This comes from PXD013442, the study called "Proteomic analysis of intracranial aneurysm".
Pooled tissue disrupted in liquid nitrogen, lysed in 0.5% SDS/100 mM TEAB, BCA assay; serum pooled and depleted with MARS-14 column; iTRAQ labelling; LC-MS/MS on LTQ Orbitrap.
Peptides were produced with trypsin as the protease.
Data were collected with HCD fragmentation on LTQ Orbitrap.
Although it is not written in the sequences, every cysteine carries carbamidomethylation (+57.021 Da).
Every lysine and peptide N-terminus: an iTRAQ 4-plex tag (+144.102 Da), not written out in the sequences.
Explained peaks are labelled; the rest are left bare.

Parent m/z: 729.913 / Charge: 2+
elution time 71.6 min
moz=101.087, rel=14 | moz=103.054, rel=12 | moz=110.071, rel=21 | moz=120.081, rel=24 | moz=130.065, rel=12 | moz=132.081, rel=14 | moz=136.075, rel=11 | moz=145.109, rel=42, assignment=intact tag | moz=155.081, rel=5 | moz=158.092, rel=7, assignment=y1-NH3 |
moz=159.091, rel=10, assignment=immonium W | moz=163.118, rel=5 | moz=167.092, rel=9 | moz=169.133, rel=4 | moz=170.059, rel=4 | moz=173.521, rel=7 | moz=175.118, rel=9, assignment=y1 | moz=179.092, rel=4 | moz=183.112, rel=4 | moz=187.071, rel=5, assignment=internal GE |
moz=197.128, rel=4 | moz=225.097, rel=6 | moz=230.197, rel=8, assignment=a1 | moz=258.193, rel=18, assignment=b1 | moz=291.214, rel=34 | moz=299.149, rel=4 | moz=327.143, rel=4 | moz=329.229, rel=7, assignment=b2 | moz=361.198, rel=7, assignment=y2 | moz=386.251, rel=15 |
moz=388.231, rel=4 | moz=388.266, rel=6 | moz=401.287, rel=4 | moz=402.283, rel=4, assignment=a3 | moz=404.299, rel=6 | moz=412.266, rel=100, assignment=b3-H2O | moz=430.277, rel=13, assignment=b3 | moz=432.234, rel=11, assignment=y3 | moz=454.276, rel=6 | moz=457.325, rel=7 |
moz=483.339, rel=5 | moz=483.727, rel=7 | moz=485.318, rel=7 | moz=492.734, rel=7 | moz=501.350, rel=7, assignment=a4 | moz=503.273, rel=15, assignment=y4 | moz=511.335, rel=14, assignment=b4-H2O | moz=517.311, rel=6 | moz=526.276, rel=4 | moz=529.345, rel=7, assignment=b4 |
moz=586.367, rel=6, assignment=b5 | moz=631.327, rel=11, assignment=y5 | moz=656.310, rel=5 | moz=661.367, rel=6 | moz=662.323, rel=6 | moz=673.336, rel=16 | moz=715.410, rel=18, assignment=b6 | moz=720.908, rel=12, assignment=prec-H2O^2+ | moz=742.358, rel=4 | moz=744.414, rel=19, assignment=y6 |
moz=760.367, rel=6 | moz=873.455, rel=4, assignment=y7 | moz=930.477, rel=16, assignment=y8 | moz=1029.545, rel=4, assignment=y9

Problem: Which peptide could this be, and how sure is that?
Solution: LATVGELQAAWR, 0.99